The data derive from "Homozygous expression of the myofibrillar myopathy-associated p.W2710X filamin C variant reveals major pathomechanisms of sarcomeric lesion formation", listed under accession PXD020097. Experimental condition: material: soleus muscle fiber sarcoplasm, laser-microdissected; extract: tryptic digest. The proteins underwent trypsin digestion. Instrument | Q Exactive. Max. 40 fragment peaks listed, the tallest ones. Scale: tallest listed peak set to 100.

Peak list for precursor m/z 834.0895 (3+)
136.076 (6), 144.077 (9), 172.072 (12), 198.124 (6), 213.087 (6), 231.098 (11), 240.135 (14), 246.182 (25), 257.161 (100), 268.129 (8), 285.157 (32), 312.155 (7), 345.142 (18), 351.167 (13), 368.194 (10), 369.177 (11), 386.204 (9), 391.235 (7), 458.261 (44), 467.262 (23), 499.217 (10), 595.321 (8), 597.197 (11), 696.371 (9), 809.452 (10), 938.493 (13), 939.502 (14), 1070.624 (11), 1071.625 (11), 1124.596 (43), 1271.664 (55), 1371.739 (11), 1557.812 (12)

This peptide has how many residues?
22 residues.

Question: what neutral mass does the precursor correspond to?
2499.247 Da, the result of (m/z minus 1.00728) times 3.

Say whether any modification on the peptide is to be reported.
Yes (carbamidomethylation on the N-terminus).

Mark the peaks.
246.182: y(2) +VK, 458.261: y(4) +PD, 595.321: y(5) +H, 696.371: y(6) +T, 809.452: y(7) +L, 938.493: y(8) +E, 1124.596: y(10) +SV, 1271.664: y(11) +F, 172.072: b(1) +[Carbamidomethyl]-N, 285.157: b(2) +L, 386.204: b(3) +T, 268.129: b(2)-17, 368.194: b(3)-18, 369.177: b(3)-17, 467.262: b(4)-18, 144.077: a(1), 257.161: a(2), 213.087: PD internal, 231.098: TE internal, 312.155: PDV internal, 345.142: TQD internal, 939.502: y(8) 13C

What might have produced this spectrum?
- [Carbamidomethyl]-NLTVTETQDAVFSVELTHPDVK, 90%

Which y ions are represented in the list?
y2, y4, y5, y6, y7, y8, y10 and y11.

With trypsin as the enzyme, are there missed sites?
Missed sites: 0.

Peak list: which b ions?
b1, b2 and b3.